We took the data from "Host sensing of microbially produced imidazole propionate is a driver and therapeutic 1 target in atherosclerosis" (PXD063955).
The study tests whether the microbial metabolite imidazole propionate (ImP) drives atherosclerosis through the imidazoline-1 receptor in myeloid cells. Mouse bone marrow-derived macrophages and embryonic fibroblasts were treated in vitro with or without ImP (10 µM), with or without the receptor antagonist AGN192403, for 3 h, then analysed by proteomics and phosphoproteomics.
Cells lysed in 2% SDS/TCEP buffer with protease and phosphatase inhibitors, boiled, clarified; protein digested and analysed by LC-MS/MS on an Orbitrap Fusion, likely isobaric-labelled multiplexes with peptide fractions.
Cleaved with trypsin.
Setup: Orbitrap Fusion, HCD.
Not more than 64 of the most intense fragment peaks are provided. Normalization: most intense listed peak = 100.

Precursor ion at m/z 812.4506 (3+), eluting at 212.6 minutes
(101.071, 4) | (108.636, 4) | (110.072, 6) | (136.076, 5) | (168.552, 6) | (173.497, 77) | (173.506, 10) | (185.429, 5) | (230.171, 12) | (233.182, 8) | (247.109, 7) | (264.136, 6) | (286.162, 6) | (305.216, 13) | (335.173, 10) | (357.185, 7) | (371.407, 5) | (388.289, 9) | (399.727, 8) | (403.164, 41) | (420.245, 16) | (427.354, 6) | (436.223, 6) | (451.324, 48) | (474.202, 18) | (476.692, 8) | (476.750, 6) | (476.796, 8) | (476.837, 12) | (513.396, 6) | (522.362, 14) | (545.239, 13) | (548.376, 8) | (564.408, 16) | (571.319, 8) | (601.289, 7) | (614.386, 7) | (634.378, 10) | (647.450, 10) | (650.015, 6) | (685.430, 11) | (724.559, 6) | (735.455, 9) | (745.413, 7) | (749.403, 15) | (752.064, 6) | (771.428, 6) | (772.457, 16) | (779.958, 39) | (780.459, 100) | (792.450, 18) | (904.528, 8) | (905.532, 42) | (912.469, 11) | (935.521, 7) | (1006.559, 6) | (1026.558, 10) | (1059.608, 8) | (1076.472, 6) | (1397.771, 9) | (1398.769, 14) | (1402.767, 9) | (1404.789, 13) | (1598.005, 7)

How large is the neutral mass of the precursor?
2434.330 Da, the result of (m/z minus 1.00728) times 3.

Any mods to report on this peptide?
Yes, this peptide has a TMTpro tag on the N-terminus and a TMTpro tag on K18.

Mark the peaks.
451.324 [y1]; 522.362 [y2]; 685.430 [y3]; 772.457 [y4]; 935.521 [y5]; 1006.559 [y6]; 634.378 [b3]; 792.450 [b5]; 905.532 [b6]; 1059.608 [b8]; 136.076 [Imm-Y]; 305.216 [tag ion]

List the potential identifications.
[+304.2071]-LTDTGLPGPTTAAYSYAK[+304.2071]
Conf.: 99%

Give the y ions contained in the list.
y1, y2, y3, y4, y5 and y6.